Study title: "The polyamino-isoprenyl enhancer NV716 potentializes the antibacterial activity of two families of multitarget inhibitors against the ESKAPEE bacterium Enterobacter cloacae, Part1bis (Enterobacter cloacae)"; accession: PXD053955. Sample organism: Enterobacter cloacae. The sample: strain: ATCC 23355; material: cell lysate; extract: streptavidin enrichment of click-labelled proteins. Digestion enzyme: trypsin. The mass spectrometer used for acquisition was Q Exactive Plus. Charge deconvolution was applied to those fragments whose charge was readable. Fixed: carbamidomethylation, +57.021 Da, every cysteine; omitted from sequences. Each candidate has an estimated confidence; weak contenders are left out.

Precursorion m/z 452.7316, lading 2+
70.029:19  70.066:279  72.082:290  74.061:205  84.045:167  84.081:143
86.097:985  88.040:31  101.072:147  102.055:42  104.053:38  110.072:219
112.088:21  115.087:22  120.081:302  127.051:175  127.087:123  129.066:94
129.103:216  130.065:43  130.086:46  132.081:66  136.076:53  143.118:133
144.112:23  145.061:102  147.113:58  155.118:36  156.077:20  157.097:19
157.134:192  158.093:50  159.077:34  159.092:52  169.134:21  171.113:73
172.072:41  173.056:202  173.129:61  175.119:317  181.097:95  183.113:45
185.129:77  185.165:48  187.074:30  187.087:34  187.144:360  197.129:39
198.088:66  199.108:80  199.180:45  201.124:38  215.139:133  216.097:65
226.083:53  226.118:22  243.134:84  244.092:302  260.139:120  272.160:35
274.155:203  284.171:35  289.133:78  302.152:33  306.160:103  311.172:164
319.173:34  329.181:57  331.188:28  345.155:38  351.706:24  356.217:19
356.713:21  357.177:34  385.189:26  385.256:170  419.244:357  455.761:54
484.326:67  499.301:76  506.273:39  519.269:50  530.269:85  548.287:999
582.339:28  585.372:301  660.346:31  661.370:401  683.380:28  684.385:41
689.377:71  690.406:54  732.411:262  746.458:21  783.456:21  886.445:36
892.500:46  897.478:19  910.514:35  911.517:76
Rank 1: GDALELMR (99%)
Calculated monoisotopic mass: 903.4484 Da
Error: +0.3 ppm
Cleavages seen: 6 of 7
Protein match: Isoleucine--tRNA ligase (ileS, A0A7H8U9I7)
Position in protein: 298-305
Protein's organism: Enterobacter cloacae
Order taken from the database: G1-D2
Peaks accounted for: imm. E-H2O (84.05) | imm. L/I (86.10) | imm. D (88.04) | imm. E (102.06) | imm. M (104.05) | imm. R-NH3 (112.09) | a2 (145.06) | y1-NH3 (158.09) | b2 (173.06) | y1 (175.12) | a3 (216.10) | b3-H2O (226.08) | b3 (244.09) | y2-NH3 (289.13) | y2 (306.16) | a4 (329.18) | y5(2+) (331.19) | LEL internal (356.22) | b4 (357.18) | y3 (419.24) | y4 (548.29) | y5 (661.37) | y6 (732.41)